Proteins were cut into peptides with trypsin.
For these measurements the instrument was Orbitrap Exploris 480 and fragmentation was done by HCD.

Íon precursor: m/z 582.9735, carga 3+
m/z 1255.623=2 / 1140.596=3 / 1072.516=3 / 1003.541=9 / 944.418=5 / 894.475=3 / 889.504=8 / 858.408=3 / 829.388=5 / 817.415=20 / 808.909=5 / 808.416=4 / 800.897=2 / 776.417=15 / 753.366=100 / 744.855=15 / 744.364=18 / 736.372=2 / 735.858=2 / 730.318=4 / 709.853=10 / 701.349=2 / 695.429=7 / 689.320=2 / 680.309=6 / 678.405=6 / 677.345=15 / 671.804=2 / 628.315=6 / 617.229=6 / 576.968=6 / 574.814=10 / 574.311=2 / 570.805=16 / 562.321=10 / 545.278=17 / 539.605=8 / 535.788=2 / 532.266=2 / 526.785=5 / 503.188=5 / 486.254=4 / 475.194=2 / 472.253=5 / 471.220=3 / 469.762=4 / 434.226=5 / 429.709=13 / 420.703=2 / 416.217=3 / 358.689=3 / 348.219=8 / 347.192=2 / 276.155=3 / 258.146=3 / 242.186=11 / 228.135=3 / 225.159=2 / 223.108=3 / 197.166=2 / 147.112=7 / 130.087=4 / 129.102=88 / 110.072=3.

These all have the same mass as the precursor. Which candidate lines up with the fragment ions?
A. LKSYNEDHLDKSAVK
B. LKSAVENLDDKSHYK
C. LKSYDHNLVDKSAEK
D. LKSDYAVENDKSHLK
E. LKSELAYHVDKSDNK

Best fit: C

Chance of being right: 99%
Annotation: 753.366 (y_13^2), 129.102 (y_1-H2O), 817.415 (y_14^2), 744.364 (b_6), 545.278 (y_14^3), 570.805 (y_10^2), 776.417 (y_7), 744.855 (y_13-NH3^2), 677.345 (y_6), 429.709 (b_7^2), 242.186 (b_2), 562.321 (y_5), 709.853 (y_12^2), 1003.541 (y_9), 889.504 (y_8), 147.112 (y_1), 628.315 (y_11^2), 576.968 (precursor-H2O^3), 434.226 (y_4), 808.909 (y_14-NH3^2), 503.188 (int(SYDH)), 526.785 (b_9-H2O^2), 808.416 (y_14-H2O^2), 486.254 (b_8^2), 130.087 (y_1-NH3), 110.072 (imm. H), 858.408 (b_7), 228.135 (int(NL)), 1140.596 (y_10), 276.155 (y_2), 258.146 (y_2-H2O), 416.217 (y_4-H2O), 420.703 (b_7-H2O^2), 347.192 (y_3), 736.372 (b_13^2), 800.897 (b_14^2), 535.788 (b_9^2), 1255.623 (y_11), 225.159 (b_2-NH3), 701.349 (y_12-NH3^2)